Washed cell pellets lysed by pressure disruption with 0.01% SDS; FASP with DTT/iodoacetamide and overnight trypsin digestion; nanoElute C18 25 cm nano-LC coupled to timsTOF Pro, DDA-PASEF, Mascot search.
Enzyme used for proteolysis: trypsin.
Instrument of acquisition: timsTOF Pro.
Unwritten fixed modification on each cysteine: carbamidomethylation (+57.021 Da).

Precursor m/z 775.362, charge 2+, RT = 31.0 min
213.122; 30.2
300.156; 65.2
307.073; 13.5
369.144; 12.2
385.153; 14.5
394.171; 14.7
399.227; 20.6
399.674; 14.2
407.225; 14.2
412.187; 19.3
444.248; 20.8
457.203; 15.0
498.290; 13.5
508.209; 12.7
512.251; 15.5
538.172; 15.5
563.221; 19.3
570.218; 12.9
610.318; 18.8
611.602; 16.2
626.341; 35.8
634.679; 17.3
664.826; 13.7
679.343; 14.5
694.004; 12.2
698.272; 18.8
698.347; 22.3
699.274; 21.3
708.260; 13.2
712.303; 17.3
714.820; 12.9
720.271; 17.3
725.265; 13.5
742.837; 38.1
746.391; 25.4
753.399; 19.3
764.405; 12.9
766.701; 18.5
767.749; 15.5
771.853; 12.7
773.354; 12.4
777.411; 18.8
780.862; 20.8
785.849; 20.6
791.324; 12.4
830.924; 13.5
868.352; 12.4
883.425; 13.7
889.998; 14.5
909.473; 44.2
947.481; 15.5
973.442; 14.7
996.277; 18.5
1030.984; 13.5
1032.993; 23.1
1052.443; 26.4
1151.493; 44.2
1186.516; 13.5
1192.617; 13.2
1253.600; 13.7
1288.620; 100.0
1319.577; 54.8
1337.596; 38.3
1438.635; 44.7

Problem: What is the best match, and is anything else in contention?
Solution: ADPNDQGPEQVVSPP
Probability correct: 0.99
Could also be: none

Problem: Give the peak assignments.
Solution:
ion	m/z
y3	300.156
b13-H2O	1319.577
y9	909.473
b11	1151.493
b13	1337.596
y6	626.341
y2	213.122
b10	1052.443
y4	399.227
b7	698.272
y5	498.290

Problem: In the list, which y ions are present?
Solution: y2, y3, y4, y5, y6 and y9.

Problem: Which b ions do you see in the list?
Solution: b7, b10, b11 and b13.

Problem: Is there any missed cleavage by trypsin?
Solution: No, none.

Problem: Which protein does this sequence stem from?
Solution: histidine kinase (CCNA_03143, A0A0H3CBI6), residues 575 to 589.